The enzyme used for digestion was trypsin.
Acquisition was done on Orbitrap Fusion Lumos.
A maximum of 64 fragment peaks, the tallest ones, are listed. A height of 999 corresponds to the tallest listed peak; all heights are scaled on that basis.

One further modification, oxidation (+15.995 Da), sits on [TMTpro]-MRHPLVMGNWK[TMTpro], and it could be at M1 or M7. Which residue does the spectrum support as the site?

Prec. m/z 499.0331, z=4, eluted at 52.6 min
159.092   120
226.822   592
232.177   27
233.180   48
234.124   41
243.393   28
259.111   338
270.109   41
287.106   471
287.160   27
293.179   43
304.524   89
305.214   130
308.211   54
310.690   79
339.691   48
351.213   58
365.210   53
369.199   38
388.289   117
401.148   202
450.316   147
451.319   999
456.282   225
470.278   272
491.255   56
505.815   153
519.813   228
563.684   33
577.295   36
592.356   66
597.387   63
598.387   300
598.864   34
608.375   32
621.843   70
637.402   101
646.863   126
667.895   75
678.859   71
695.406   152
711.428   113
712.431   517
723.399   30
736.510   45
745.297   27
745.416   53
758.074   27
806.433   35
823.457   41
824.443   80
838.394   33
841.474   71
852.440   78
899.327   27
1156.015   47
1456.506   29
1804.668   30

The assignment to M7 agrees with b5(2+) at 470.278, b6(2+) at 519.813 and b2 at 592.356, while the assignment to M1 does not. The modification sits at M7, so the peptide is [TMTpro]-MRHPLVM[Oxidation]GNWK[TMTpro].

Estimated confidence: very high, 99%
Ions assigned:
y1 451.32
b5(2+) 470.28
b6(2+) 519.81
whole tag 305.21
Imm-W 159.09
y2 637.40
y2-NH3(2+) 310.69
b9(2+) 678.86
b8(2+) 621.84
b2 592.36
b3(2+) 365.21